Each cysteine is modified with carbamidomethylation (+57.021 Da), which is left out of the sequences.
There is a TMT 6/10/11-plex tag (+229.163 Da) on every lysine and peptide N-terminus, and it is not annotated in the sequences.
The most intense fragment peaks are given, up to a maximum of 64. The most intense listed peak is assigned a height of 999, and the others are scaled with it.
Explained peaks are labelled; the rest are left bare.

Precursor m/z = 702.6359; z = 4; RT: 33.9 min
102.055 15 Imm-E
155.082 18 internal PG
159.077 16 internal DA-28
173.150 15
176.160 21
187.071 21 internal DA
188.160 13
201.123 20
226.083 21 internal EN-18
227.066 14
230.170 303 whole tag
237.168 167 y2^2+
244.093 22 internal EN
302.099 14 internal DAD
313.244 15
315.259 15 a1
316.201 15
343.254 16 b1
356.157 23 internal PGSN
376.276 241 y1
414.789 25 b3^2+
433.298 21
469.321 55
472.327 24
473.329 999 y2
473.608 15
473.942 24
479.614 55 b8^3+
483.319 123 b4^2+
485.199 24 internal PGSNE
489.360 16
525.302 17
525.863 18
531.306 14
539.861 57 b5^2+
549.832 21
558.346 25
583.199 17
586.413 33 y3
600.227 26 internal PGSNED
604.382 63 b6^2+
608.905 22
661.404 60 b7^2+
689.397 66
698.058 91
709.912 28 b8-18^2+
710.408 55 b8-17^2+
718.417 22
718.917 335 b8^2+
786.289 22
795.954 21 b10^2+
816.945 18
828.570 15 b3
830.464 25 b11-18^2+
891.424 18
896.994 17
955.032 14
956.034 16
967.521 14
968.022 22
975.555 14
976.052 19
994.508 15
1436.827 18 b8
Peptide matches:
- IKQHLENDPGSNEDADIPK, 99%
Formula: C113[13C]12H202N29[15N]3O40
Error: +2.7 ppm
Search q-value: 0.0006
Protein match: Thioredoxin-like protein 1 (Txnl1, Q8CDN6)
Position in protein: 103-121
Neutral mass: 2806.514 Da
Residues the ladder does not order: K2-Q3, P9-G10, S11-D16

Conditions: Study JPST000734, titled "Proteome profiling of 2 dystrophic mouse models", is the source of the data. Sample species: Mus musculus. Sample conditions: strain: C57BL/6 background; material: tibialis anterior muscle; health: mixed: healthy and Duchenne muscular dystrophy models; time: 16 weeks of age; multiplexed genotypes: wild type, mdx, mdx52 (3 mice each); fraction: IEF fraction 48. Peptides were produced with trypsin as the protease. Acquisition details: instrument Q Exactive, fragmentation HCD.